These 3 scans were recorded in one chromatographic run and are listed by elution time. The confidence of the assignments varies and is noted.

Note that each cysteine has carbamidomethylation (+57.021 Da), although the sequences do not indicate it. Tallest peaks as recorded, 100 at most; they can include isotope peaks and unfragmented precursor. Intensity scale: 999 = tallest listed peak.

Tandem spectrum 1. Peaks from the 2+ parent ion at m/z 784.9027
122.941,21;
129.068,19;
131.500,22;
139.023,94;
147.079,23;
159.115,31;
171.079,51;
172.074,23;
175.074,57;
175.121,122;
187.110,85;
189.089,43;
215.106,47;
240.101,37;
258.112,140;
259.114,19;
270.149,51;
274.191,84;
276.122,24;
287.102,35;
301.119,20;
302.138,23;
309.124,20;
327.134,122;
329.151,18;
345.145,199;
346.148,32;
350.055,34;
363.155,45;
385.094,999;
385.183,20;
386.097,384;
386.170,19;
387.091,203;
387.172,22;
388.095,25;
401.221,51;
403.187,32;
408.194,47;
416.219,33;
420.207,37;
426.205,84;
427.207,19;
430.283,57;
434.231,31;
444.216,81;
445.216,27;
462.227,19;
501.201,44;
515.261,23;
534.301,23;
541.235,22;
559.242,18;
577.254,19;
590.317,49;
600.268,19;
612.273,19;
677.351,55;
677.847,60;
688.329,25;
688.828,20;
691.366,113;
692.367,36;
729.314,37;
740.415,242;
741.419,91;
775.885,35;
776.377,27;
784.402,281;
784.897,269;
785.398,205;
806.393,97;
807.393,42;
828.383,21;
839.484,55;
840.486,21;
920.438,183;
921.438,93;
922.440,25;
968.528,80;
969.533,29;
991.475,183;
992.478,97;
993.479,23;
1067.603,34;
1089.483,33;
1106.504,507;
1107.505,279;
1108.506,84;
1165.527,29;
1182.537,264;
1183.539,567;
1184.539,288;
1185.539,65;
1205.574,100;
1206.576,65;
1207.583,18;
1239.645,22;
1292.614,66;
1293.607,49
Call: DVNGDVEVPKNPER with an M+1 precursor, high
Fragment annotation: 784.402 p^2, 784.897 p^2 M+1, 740.415 y6, 785.398 p^2 M+2, 175.121 y1, 741.419 y6 M+1, 187.110 a2, 968.528 y8, 677.847 y12^2 M+1, 677.351 y12^2, 839.484 y7, 401.221 y3, 215.106 b2, 501.201 b5, 729.314 b7, 775.885 p-NH3^2, 1067.603 y9, 969.533 y8 M+1, 688.329 b13-H2O^2, 515.261 y4, 534.301 y9^2, 1239.645 y11, 840.486 y7 M+1, 828.383 b8, 688.828 b13-H2O^2 M+1, 386.170 b4, 600.268 b6, 329.151 b3

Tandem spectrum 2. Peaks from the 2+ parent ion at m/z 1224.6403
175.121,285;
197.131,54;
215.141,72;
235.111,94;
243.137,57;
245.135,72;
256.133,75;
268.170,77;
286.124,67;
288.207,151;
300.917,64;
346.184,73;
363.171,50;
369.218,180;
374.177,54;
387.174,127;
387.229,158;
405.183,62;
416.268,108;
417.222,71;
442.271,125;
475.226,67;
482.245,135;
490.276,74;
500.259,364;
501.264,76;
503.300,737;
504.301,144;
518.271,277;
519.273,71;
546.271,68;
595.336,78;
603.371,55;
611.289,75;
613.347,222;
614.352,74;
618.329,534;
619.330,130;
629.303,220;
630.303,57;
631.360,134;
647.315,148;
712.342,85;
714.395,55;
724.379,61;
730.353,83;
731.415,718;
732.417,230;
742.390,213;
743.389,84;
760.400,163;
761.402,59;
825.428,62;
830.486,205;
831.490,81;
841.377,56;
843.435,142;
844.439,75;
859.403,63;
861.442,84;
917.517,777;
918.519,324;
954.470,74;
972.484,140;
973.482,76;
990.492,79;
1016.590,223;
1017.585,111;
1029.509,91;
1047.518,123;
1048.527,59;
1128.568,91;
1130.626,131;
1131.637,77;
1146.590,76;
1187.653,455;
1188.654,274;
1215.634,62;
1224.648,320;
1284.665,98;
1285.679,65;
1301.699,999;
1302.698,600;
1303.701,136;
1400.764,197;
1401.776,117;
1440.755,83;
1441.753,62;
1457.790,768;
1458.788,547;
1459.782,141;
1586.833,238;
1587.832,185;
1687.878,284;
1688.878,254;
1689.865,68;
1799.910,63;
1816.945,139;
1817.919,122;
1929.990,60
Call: LTATMLETEGVNGNVSVLDSQIR with an M+1 precursor, high
Fragment annotation: 1301.699 y12, 917.517 y8, 1457.790 y14, 503.300 y4, 731.415 y6, 1302.698 y12 M+1, 1458.788 y14 M+1, 618.329 y5, 1187.653 y11, 500.259 b5-H2O, 918.519 y8 M+1, 175.121 y1, 1687.878 y16, 518.271 b5, 1188.654 y11 M+1, 1688.878 y16 M+1, 1586.833 y15, 732.417 y6 M+1, 1016.590 y9, 613.347 b6-H2O, 742.390 b7-H2O, 830.486 y7, 1400.764 y13, 1587.832 y15 M+1, 369.218 b4-H2O, 760.400 b7, 387.229 b4, 288.207 y2, 504.301 y4 M+1, 843.435 b8-H2O, 1459.782 y14 M+2, 972.484 b9-H2O, 1303.701 y12 M+2, 631.360 b6, 1130.626 y10, 619.330 y5 M+1, 1047.518 b10, 1401.776 y13 M+1, 1017.585 y9 M+1, 416.268 y3, 1284.665 y12-NH3, 1128.568 b11-H2O, 1029.509 b10-H2O, 743.389 b7-H2O M+1, 861.442 b8, 1440.755 y14-NH3, 831.490 y7 M+1, 990.492 b9, 268.170 b3-H2O, 1131.637 y10 M+1, 1146.590 b11, 501.264 b5-H2O M+1, 973.482 b9-H2O M+1, 844.439 b8-H2O M+1, 614.352 b6-H2O M+1, 490.276 a5, 346.184 internal-TML, 215.141 b2, 245.135 internal-ML, 417.222 internal-ATML, 519.273 b5 M+1, 475.226 internal-TMLE, 1285.679 y12-NH3 M+1, 1799.910 y17-NH3, 1441.753 y14-NH3 M+1, 405.183 internal-TATM, 1215.634 p-NH3^2, 761.402 b7 M+1, 1048.527 b10 M+1, 243.137 internal-LE, 714.395 y6-NH3, 197.131 b2-H2O, 374.177 internal-MLE

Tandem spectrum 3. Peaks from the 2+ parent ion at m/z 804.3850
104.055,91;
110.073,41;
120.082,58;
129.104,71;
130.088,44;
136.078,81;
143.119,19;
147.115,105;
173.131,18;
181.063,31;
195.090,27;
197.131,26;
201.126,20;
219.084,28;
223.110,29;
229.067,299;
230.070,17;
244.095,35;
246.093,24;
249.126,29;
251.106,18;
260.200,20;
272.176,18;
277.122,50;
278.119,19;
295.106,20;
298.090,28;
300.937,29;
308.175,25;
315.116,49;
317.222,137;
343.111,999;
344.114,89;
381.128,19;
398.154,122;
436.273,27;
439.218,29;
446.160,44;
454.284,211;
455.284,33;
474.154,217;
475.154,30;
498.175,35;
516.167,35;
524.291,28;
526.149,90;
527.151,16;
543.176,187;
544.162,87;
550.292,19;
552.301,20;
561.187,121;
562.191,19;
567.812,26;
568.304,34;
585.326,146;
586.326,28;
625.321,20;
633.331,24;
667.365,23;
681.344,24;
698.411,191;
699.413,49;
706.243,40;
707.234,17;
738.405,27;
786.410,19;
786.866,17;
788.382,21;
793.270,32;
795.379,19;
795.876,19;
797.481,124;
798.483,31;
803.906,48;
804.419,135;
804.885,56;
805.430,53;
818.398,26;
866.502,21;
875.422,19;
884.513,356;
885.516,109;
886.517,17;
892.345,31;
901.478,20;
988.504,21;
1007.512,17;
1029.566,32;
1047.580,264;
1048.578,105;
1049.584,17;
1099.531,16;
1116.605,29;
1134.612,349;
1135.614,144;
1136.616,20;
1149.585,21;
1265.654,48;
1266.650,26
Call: MN[Ammonia-loss]NMSYSVLMHGLK, low; MNN[Ammonia-loss]MSYSVLMHGLK, very low
Fragment annotation, taking the likeliest candidate: 343.111 b3, 884.513 y8, 1134.612 y10, 229.067 b2, 1047.580 y9, 474.154 b4, 454.284 y4, 698.411 y6, 543.176 b5-H2O, 585.326 y5, 1135.614 y10 M+1, 317.222 y3, 797.481 y7, 561.187 b5, 885.516 y8 M+1, 1048.578 y9 M+1, 147.115 y1, 104.055 imm(M), 344.114 b3 M+1, 544.162 b5-NH3, 136.078 imm(Y), 129.104 y1-H2O, 699.413 y6 M+1, 315.116 a3, 1265.654 y11, 446.160 a4, 130.088 y1-NH3, 110.073 imm(H), 706.243 b6-H2O, 568.304 y5-NH3, 455.284 y4 M+1, 1029.566 y9-H2O, 793.270 b7-H2O, 892.345 b8-H2O, 798.483 y7 M+1, 475.154 b4 M+1, 439.218 internal-LMHG, 223.110 internal-SY-CO, 1116.605 y10-H2O, 586.326 y5 M+1, 219.084 internal-MS, 524.291 y9^2, 436.273 y4-H2O, 195.090 internal-HG, 567.812 y10^2, 1266.650 y11 M+1, 308.175 internal-HGL, 633.331 y11^2, 246.093 internal-NM, 681.344 y12-H2O^2, 866.502 y8-H2O, 1136.616 y10 M+2, 260.200 y2, 795.876 p-H2O^2 M+1, 562.191 b5 M+1, 795.379 p-H2O^2, 251.106 internal-SY, 230.070 b2 M+1, 1049.584 y9 M+2, 886.517 y8 M+2

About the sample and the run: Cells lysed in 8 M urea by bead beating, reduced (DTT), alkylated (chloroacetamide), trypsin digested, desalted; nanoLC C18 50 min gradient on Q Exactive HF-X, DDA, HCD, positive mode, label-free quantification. Conditions of this sample: material: bacterial cells; medium: meat simulation medium; time: exponential growth phase. Proteolysis was carried out with trypsin. For these measurements the instrument was Q Exactive HF-X and fragmentation was done by HCD.